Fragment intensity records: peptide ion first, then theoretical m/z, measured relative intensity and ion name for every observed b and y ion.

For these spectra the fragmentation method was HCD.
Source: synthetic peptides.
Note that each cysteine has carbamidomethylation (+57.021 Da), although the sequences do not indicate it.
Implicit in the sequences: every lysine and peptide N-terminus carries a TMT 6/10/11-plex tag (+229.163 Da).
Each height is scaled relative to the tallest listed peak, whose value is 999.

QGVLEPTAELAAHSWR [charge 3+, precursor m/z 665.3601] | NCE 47
175.119 250 y1+
293.148 40 y4++
328.667 20 y5++
358.229 270 b1+
361.198 90 y2+
415.250 619 b2+
448.230 160 y3+
514.319 999 b3+
585.289 100 y4+
627.403 480 b4+
656.326 110 y5+
727.363 150 y6+
756.445 440 b5+
840.448 70 y7+
853.498 10 b6+
954.546 20 b7+
969.490 40 y8+
1040.527 40 y9+
1141.575 20 y10+

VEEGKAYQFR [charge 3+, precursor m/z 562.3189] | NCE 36
175.119 849 y1+
322.187 90 y2+
329.239 310 b1+
450.246 70 y3+
458.281 260 b2+
501.305 480 b5++
521.306 40 y6++
536.824 999 b6++
549.817 529 y7++
587.324 220 b3+
613.309 90 y4+
614.338 360 y8++
618.355 839 b7++
644.345 50 b4+
678.859 639 y9++
682.385 999 b8++
684.346 150 y5+
755.919 669 b9++
1098.626 40 y7+
1227.668 20 y8+
1356.711 90 y9+

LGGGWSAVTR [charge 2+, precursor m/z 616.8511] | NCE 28
175.119 929 y1+
276.167 80 y2+
343.254 999 b1+
375.235 60 y3+
400.276 170 b2+
446.272 100 y4+
457.297 80 b3+
514.319 110 b4+
533.304 110 y5+
700.398 160 b5+
719.383 60 y6+
776.405 90 y7+
787.430 130 b6+
833.426 110 y8+
858.467 569 b7+
890.448 849 y9+
957.536 440 b8+
1058.583 290 b9+

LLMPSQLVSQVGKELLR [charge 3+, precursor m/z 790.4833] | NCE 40
175.119 400 y1+
288.203 70 y2+
343.254 739 b1+
401.287 160 y3+
456.338 869 b2+
472.808 40 y6++
522.342 50 y7++
530.330 50 y4+
587.379 999 b3+
629.888 140 y9++
679.422 50 y10++
735.964 40 y11++
771.464 200 b5+
843.509 60 y13++
892.036 390 y14++
899.522 410 b6+
944.609 260 y6+
957.556 190 y15++
985.081 60 b14++
1012.606 170 b7+
1014.098 60 y16++
1043.677 160 y7+
1098.166 70 b16++
1111.675 70 b8+
1171.736 140 y8+
1198.707 50 b9+
1258.768 509 y9+
1357.836 220 y10+
1425.834 50 b11+
1470.921 120 y11+
1686.011 60 y13+
1783.064 150 y14+

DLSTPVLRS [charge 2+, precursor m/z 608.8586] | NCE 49
106.050 10 y1+
262.151 120 y2+
345.197 999 b1+
375.235 60 y3+
458.281 300 b2+
474.303 10 y4+
545.313 400 b3+
571.356 80 y5+
646.361 400 b4+
672.404 40 y6+
743.414 10 b5+
759.436 20 y7+
842.482 40 b6+
872.520 80 y8+

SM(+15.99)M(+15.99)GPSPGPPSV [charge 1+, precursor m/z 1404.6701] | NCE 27
399.224 140 y4+
464.238 90 b2+
553.298 430 y6+
611.273 140 b3+
668.294 170 b4+
737.383 160 y8+
794.404 180 y9+
852.379 999 b6+
941.440 120 y10+
1006.453 709 b8+
1088.475 90 y11+
1103.506 50 b9+
1287.591 130 b11+

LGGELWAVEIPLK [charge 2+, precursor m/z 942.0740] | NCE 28
376.276 166 y1+
586.413 999 y3+
828.539 166 y5+
885.503 166 b6+
956.540 166 b7+
998.645 166 y7+
1055.609 166 b8+
1184.651 333 b9+
1297.735 500 b10+

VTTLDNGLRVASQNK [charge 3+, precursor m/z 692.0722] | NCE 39
329.239 849 b1+
353.208 20 y4++
376.276 749 y1+
430.286 280 b2+
490.319 300 y2+
516.312 40 y7++
531.334 330 b3+
572.854 40 y8++
600.351 120 b9++
601.364 999 y9++
618.377 150 y3+
644.418 170 b4+
649.885 140 b10++
658.386 859 y10++
705.409 360 y4+
715.899 60 y11++
759.445 759 b5+
772.441 60 y12++
776.446 420 y5+
792.949 30 b13++
822.965 70 y13++
849.970 60 b14++
873.488 320 b6+
875.515 200 y6+
930.509 120 b7+
1043.593 80 b8+

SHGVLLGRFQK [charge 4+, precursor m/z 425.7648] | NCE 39
227.634 999 b2++
256.145 519 b3++
305.679 90 b4++
317.202 220 b1+
326.205 10 y3++
362.221 30 b5++
376.276 150 y1+
404.256 10 y4++
432.766 250 y5++
454.261 110 b2+
489.308 470 y6++
504.334 80 y2+
511.283 400 b3+
545.850 490 y7++
595.385 70 y8++
610.351 80 b4+
623.895 80 y9++
651.403 90 y3+

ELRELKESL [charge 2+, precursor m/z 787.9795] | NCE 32
359.213 170 b1+
472.297 170 b2+
552.335 80 y7++
608.877 999 y8++
614.395 160 b6++
628.398 100 b3+
678.916 500 b7++
705.434 50 y4+
722.432 250 b8++
757.441 90 b4+
818.518 110 y5+
870.525 30 b5+
947.561 90 y6+
1216.746 50 y8+

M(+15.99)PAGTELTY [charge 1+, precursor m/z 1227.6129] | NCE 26
377.206 559 b1+
474.258 10 b2+
545.295 140 b3+
602.317 70 b4+
703.365 140 b5+
832.407 320 b6+
851.415 999 y8+
945.491 460 b7+
1046.539 410 b8+

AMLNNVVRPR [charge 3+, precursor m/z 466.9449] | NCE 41
175.119 589 y1+
264.174 30 y4++
272.172 460 y2+
301.207 569 b1+
313.708 40 y5++
370.730 40 y6++
427.751 40 y7++
428.273 50 y3+
432.248 999 b2+
484.293 70 y8++
527.341 110 y4+
545.332 470 b3+
549.814 70 y9++
564.331 30 b8++
626.410 40 y5+
659.375 500 b4+
740.453 60 y6+
773.418 280 b5+
854.495 80 y7+
872.486 30 b6+
967.580 30 y8+
1098.620 20 y9+

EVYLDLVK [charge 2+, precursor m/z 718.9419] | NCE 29
359.213 450 b1+
376.276 539 y1+
458.281 460 b2+
475.344 240 y2+
588.428 999 y3+
621.345 330 b3+
703.455 400 y4+
734.429 370 b4+
816.539 280 y5+
849.456 999 b5+
962.540 240 b6+
979.603 420 y6+
1061.608 350 b7+
1078.671 310 y7+